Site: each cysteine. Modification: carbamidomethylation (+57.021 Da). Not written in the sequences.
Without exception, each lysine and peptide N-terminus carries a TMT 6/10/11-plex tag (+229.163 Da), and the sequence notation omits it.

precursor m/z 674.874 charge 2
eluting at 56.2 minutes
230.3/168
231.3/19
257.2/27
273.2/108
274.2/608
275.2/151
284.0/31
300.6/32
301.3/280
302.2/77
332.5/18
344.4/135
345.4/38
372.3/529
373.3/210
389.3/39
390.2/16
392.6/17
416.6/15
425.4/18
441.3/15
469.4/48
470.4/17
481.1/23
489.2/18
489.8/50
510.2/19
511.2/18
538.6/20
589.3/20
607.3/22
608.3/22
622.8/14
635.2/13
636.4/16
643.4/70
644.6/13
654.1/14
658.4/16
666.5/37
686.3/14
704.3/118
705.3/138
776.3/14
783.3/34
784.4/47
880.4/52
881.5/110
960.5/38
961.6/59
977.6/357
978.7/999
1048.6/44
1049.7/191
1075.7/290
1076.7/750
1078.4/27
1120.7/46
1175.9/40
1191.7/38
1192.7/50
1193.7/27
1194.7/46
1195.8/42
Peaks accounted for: {"y2-NH3": 257.2, "a1": 273.2, "y2": 274.2, "b1": 301.3, "a2": 344.4, "b2": 372.3, "y3": 389.3, "b3": 469.4, "b3 iso1": 470.4, "y5": 589.3, "y8": 880.4, "y9": 977.6, "y10": 1048.6, "b9": 1075.7}
Ranking:
* AAPPPPAEDVR: 99%
Monoisotopic mass: 1347.7350 Da
Matched intensity: 39%
Bonds covered: 6 of 10
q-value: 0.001
From protein: COMPASS component SPP1 (PAPYR_6242, A0ABQ8UI68)
Observed mass: 1347.733 Da

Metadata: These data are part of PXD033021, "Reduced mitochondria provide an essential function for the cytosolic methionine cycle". The sample was obtained from Paratrimastix pyriformis. Sample details: material: cells; tmt channels: differential centrifugation subcellular fractions (LOPIT). The peptides come from proteins digested with trypsin. Setup: Orbitrap Fusion, CID. The fragment scans are low resolution (about ±0.5 m/z).